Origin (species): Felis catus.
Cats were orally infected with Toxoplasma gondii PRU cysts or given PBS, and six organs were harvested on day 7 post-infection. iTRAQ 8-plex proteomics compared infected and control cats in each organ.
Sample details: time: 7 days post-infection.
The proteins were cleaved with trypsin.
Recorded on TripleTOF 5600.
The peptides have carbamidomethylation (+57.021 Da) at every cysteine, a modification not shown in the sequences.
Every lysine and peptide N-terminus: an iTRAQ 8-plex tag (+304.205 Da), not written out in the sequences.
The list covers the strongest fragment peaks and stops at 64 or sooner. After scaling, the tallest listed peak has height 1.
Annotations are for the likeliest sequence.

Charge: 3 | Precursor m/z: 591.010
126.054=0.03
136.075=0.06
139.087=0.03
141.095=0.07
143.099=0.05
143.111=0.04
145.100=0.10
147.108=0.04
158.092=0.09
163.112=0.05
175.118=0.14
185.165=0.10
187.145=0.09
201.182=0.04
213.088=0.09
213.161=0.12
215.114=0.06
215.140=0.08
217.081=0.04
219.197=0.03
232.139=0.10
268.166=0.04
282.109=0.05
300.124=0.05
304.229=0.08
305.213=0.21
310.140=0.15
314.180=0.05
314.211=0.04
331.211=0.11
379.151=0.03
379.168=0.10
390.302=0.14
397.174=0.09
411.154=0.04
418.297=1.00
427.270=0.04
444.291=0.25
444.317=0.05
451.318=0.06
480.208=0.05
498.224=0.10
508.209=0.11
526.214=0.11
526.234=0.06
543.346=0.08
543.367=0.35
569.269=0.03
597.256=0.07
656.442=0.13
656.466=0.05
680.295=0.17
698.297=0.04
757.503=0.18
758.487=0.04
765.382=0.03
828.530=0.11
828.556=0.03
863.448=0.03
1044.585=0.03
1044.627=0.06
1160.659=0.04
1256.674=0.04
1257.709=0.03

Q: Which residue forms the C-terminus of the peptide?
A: Arginine, written R.

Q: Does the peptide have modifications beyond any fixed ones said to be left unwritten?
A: None to report.

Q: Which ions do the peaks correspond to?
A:
175.12	y1 +R
232.14	y2 +G
331.21	y3 +V
444.29	y4 +L
543.37	y5 +V
656.44	y6 +L
757.50	y7 +T
828.53	y8 +A
1044.59	y10 +SE
1256.67	y12 +PD
418.30	b1 +I
158.09	y1-NH3
215.11	y2-NH3
314.18	y3-NH3
427.27	y4-NH3
390.30	a1
187.15	internal-TL-CO
213.09	internal-PD
215.14	internal-TL
217.08	internal-SE
310.14	internal-PPD
397.17	internal-PPDS
526.21	internal-PPDSE
305.21	cleaved tag

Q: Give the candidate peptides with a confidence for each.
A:
1. IPPDSEATLVLVGR: 99%

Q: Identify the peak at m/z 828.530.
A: The annotation at m/z 828.530 is y8, which stands for the last 8 residues (ATLVLVGR), charge 1+.

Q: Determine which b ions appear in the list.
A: b1.

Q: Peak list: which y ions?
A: y1, y2, y3, y4, y5, y6, y7, y8, y10 and y12.